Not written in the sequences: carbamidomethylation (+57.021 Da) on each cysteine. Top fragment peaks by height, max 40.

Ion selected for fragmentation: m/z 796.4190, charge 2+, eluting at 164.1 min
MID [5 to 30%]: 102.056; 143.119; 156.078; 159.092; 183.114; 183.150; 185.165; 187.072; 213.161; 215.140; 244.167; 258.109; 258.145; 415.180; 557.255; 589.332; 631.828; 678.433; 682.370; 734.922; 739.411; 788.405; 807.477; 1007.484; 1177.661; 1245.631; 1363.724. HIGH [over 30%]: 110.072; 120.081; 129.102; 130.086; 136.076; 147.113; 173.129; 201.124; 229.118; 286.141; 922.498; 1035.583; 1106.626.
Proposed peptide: DLGEAALN[Deamidated]EYLRVK (99%)
Molecular formula: C70H114N18O24 | Monoisotopic mass: 1590.8253 Da | Matched intensity: 64% | Organism: Homo sapiens | Order not fixed by the main ion series: D1-L2, Y10-V13
Assignments: 147.113 y1 | 678.433 y5 | 807.477 y6 | 922.498 y7 | 1035.583 y8 | 1106.626 y9 | 1177.661 y10 | 589.332 y10++ | 1363.724 y12 | 682.370 y12++ | 229.118 b2 | 286.141 b3 | 415.180 b4 | 557.255 b6 | 129.102 y1-H2O | 130.086 y1-NH3 | 201.124 a2 | 258.145 a3 | 187.072 int(GE) | 258.109 int(GEA) | 102.056 imm(E) | 136.076 imm(Y)

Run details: Source organism: Homo sapiens. Sample conditions: method: Q Exactive, LC-MS/MS. The proteins underwent trypsin digestion. The fragmentation method was HCD.